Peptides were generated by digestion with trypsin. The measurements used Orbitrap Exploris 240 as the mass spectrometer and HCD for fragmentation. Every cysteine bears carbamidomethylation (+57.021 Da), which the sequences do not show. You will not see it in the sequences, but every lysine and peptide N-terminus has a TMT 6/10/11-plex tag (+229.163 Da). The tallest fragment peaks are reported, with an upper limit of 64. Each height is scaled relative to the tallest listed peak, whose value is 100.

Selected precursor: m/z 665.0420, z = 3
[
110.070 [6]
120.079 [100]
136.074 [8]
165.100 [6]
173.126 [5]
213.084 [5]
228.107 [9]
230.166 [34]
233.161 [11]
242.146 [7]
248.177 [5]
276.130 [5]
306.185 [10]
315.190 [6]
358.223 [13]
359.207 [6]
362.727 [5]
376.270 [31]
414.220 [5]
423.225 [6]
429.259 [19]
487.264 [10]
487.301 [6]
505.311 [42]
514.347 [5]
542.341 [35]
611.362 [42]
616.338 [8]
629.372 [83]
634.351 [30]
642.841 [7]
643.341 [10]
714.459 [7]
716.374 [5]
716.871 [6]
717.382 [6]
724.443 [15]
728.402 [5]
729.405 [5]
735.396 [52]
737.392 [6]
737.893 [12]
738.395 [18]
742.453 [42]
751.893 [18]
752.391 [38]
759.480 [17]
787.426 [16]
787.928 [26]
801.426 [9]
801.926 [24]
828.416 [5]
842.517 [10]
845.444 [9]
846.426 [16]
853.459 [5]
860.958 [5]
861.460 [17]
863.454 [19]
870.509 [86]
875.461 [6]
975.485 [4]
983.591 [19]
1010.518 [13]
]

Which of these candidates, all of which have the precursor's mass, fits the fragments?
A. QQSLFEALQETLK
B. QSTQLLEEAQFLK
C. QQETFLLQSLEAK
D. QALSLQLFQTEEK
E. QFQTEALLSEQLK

Option D: QALSLQLFQTEEK. Series b and y, matched ions: 2 for A, 2 for B, 4 for C, 13 for D and 3 for E.

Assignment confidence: 99%
Ions assigned:
  376.270 y(1)
  505.311 y(2)
  634.351 y(3)
  735.396 y(4)
  863.454 y(5)
  1010.518 y(6)
  358.223 b(1)
  429.259 b(2)
  542.341 b(3)
  629.372 b(4)
  742.453 b(5)
  870.509 b(6)
  983.591 b(7)
  487.301 y(2)-H2O
  616.338 y(3)-H2O
  845.444 y(5)-H2O
  846.426 y(5)-NH3
  423.225 y(5)-H2O^2
  717.382 y(10)-H2O^2
  611.362 b(4)-H2O
  724.443 b(5)-H2O
  514.347 a(3)
  714.459 a(5)
  842.517 a(6)
  242.146 internal LQ
  276.130 internal FQ
  120.079 immonium F
  230.166 whole tag